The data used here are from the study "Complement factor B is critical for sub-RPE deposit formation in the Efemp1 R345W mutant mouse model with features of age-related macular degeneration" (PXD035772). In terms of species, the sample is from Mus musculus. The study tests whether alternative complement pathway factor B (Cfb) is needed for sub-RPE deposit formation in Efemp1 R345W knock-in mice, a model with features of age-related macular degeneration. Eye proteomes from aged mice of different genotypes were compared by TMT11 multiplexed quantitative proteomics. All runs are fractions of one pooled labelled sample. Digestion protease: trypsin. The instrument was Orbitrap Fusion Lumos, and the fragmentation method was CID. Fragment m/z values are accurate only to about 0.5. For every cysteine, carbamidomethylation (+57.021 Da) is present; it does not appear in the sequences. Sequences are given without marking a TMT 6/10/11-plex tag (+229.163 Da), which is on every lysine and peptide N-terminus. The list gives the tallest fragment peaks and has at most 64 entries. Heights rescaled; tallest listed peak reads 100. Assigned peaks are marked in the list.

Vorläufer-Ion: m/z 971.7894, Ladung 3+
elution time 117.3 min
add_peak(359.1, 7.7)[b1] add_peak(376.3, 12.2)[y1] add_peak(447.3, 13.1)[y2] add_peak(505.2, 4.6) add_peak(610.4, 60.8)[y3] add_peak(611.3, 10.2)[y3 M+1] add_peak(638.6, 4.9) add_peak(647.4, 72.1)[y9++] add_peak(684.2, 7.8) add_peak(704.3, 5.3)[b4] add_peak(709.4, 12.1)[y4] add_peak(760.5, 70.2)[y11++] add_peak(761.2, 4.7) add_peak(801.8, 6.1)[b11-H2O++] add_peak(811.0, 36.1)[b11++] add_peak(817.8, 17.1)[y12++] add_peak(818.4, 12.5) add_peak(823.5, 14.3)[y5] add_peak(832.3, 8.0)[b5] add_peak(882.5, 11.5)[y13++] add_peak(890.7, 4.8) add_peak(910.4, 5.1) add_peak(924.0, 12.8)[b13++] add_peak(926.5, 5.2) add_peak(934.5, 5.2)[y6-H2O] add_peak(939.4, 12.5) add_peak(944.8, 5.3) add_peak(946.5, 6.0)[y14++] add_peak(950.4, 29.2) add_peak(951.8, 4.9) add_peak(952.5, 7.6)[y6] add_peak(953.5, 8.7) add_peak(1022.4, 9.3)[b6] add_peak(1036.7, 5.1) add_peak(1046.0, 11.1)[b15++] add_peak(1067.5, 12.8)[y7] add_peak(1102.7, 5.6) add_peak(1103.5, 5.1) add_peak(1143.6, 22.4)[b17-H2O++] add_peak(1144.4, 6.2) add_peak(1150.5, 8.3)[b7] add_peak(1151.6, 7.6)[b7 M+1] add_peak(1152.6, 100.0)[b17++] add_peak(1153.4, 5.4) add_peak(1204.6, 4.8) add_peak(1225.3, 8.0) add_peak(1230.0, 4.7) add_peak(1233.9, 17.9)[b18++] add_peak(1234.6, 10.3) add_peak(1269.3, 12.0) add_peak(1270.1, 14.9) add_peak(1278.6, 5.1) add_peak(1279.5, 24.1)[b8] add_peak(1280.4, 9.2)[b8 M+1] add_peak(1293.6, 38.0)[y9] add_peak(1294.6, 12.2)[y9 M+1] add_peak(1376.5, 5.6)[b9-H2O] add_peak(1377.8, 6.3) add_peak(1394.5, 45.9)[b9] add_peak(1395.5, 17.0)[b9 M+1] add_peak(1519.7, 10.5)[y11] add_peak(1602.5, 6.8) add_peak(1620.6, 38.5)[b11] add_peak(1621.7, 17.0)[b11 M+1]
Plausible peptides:
1) EPTM[Oxidation]QW[Trp->Kynurenin]QEDPEPEDENVYAK: medium, 65%
2) EP[Oxidation]TMQW[Trp->Kynurenin]QEDPEPEDENVYAK: very low, 25%
The fragments leave the site open.
Species: Mus musculus | Observed mass: 2912.346 Da